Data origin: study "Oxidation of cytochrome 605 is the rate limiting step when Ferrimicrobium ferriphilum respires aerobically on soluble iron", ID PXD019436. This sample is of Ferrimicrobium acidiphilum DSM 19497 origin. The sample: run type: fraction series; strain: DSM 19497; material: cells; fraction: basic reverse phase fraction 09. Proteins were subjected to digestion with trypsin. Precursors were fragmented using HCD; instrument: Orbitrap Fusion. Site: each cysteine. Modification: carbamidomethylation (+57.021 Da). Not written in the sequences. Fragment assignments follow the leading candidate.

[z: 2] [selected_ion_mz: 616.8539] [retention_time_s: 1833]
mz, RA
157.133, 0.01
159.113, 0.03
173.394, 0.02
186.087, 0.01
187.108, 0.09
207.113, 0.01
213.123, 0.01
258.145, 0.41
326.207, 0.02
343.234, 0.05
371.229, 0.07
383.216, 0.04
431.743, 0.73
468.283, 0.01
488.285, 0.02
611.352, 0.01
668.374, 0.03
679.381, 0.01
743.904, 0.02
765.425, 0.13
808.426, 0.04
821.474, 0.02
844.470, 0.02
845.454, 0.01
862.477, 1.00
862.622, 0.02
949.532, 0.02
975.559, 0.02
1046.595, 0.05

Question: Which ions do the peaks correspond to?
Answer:
611.35	y5
668.37	y6 +G
765.43	y7 +P
383.22	y7 2+
862.48	y8 +P
431.74	y8 2+
975.56	y9 +L
488.29	y9 2+
1046.60	y10 +A
187.11	b2 +SV
258.15	b3 +A
371.23	b4 +L
468.28	b5 +P
844.47	y8-H2O
845.45	y8-NH3
159.11	a2
343.23	a4

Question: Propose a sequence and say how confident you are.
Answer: SVALPPGPELPR
Probability: 0.99

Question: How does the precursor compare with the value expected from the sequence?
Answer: Theoretical m/z = 616.8535, thus error = +0.6 ppm.